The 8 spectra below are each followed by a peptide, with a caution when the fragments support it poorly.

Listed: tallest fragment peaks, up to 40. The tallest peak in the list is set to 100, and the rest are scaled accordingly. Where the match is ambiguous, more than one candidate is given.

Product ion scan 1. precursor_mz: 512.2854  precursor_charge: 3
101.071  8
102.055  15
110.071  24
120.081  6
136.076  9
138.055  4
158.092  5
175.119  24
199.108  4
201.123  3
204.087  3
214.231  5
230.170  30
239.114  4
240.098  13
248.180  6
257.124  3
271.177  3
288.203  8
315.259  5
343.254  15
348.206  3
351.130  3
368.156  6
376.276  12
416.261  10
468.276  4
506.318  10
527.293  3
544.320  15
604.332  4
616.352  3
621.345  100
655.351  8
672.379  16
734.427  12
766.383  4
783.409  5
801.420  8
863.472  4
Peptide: [+229.1629]-LYDIEQQQIR
Estimated probability: 99%
Not ruled out: none in contention
Formula: C65[13C]4H112N17[15N]O21
Explained intensity: 74%
Cleavages seen: 9 of 9
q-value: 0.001
Fragment assignments:
b3 621.345
whole tag 230.170
y1 175.119
y5 672.379
y4 544.320
imm. E 102.055
b1 343.254
b4 734.427
b2 506.318
y3 416.261
imm. Y 136.076
y5-NH3 655.351
imm. Q 101.071
y6 801.420
y2 288.203
y1-NH3 158.092
y6-H2O 783.409
a1 315.259
b5 863.472
internal QQ 257.124
y4-NH3 527.293
y2-NH3 271.177

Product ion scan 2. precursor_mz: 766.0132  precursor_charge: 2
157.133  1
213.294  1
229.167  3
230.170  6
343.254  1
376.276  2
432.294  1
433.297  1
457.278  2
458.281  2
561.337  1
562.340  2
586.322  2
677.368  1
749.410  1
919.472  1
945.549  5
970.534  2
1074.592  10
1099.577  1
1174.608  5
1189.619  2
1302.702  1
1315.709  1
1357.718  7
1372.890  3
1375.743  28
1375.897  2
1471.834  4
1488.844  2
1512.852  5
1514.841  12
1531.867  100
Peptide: [+229.1629]-IK[+229.1629]LREGK[+229.1629]
Estimated probability: 65%
Not ruled out: none in contention
Fragment assignments:
whole tag 230.170
y3 562.340
y1 376.276
y2 433.297
b1 343.254

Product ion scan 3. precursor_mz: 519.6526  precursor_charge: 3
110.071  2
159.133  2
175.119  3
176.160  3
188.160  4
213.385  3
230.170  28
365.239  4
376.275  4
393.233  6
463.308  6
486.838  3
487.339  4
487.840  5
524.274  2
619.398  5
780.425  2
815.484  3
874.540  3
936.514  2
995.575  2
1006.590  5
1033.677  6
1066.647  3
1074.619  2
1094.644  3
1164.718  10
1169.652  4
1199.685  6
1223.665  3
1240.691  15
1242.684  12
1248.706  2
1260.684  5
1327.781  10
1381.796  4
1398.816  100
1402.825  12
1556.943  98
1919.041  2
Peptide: [+229.1629]-YMGK[+229.1629]GVSK[+229.1629]
Estimated probability: 90%
Not ruled out: none in contention
Formula: C62[13C]12H124N13[15N]3O17S
Explained intensity: 44%
Cleavages seen: 6 of 7
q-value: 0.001
Fragment assignments:
precursor 1556.943
whole tag 230.170
y7 1164.718
b1 393.233
y6 1033.677
y2 463.308
y4 619.398
y1 376.275
a1 365.239
b6 1094.644
a6 1066.647
b2 524.274
b5 995.575

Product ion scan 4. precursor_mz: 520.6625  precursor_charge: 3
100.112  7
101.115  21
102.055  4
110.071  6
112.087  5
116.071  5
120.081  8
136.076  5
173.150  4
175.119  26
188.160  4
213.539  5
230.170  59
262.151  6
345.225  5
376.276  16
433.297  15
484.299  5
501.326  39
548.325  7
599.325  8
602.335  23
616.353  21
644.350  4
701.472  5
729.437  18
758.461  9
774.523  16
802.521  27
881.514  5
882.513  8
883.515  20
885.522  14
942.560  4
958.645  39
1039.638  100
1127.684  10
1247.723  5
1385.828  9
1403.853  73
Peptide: [+229.1629]-K[+229.1629]NTPIDGK[+229.1629]
Estimated probability: 99%
Not ruled out: none in contention
Formula: C61[13C]12H125N14[15N]3O19
Explained intensity: 24%
Cleavages seen: 5 of 7
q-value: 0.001
Fragment assignments:
whole tag 230.170
b3 802.521
y1 376.276
a3 774.523
y2 433.297
b6 1127.684
y5 758.461
y3 548.325
b2 701.472

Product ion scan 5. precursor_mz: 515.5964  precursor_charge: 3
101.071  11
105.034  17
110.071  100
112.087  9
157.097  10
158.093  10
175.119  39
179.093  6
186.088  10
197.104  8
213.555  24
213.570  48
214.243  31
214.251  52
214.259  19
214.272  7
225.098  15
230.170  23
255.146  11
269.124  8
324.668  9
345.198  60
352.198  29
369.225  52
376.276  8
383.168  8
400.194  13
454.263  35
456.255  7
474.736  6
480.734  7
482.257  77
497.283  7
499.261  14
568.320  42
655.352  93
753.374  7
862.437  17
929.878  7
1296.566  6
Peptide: [+229.1629]-DHPSSHSAQPPR
Estimated probability: 99%
Not ruled out: none in contention
Formula: C62[13C]4H102N21[15N]O21
Explained intensity: 68%
Cleavages seen: 8 of 11
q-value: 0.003
Fragment assignments:
imm. H 110.071
y6 655.352
b2 482.257
b1 345.198
y3 369.225
y5 568.320
y1 175.119
a2 454.263
y3-NH3 352.198
whole tag 230.170
internal SH 225.098
imm. Q 101.071
y2-NH3 255.146
y1-NH3 158.093
imm. R-NH3 112.087
b4-H2O++ 324.668
internal SHSA 383.168
internal SH-CO 197.104
b5 753.374
y4 497.283
y9-H2O++ 474.736

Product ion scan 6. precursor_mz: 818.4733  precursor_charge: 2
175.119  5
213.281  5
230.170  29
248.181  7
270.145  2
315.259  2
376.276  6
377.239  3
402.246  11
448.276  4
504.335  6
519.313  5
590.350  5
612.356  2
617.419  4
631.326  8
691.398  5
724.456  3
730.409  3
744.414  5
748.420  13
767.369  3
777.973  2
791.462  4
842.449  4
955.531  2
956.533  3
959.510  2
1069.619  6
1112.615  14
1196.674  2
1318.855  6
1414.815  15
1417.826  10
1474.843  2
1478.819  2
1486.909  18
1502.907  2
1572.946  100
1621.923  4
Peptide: [+42.0106]-M[+15.9949]EK[+229.1629]TELIQK[+229.1629]
Estimated probability: 90%
Not ruled out: none in contention
Formula: C66[13C]8H128N14[15N]2O22S
Explained intensity: 16%
Cleavages seen: 3 of 8
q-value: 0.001
Fragment assignments:
whole tag 230.170
y1 376.276
y2 504.335
b5-CH4SO 842.449
y3 617.419
b8-CH4SO 1196.674
b3-CH4SO 612.356
b6-CH4SO 955.531

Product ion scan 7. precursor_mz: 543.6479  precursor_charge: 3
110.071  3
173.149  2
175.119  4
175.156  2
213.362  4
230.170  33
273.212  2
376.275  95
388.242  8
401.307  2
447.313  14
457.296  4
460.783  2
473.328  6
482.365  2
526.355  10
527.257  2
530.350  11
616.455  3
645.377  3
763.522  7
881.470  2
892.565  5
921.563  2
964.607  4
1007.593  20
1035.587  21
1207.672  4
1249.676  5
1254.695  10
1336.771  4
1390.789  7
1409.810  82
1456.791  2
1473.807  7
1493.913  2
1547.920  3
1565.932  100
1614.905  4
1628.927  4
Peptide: [+229.1629]-GK[+229.1629]FEDM[+15.9949]AK[+229.1629]
Estimated probability: 99%
Not ruled out: none in contention
Formula: C64[13C]12H124N13[15N]3O20S
Explained intensity: 42%
Cleavages seen: 4 of 7
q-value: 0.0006
Fragment assignments:
y1 376.275
whole tag 230.170
b5 1035.587
a5 1007.593
y2 447.313
y3-CH4SO 530.350
a3 763.522
precursor 1628.927
a2 616.455
y4-CH4SO 645.377
b4++ 460.783

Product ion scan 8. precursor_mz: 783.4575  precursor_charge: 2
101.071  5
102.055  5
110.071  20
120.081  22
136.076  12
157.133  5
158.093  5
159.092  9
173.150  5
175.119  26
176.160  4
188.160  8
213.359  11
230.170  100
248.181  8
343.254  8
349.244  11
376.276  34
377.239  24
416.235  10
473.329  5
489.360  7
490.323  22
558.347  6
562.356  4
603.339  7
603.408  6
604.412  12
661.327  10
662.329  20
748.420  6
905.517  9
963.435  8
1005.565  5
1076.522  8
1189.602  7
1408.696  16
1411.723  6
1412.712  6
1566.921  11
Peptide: [+229.1629]-GGLTFIGEWK[+229.1629]
Estimated probability: 90%
Not ruled out: none in contention
Formula: C69[13C]8H118N14[15N]2O18
Explained intensity: 38%
Cleavages seen: 4 of 9
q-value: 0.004
Fragment assignments:
whole tag 230.170
y1 376.276
imm. F 120.081
imm. W 159.092
y8-NH3++ 603.339
y4 748.420
b4 558.347
imm. E 102.055
y2 562.356

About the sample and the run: Taxon: Homo sapiens. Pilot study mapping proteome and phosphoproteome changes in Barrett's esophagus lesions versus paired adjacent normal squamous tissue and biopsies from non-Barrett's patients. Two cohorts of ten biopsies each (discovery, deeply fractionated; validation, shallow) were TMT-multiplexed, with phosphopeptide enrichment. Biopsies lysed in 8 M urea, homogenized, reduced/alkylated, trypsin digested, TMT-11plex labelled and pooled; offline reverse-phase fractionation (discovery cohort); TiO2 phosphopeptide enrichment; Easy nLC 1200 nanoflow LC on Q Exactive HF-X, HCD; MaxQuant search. The protein sample was treated with trypsin for digestion. The instrument in this experiment was Q Exactive HF-X. Fragments with a clear isotope pattern were recalculated as singly charged ions.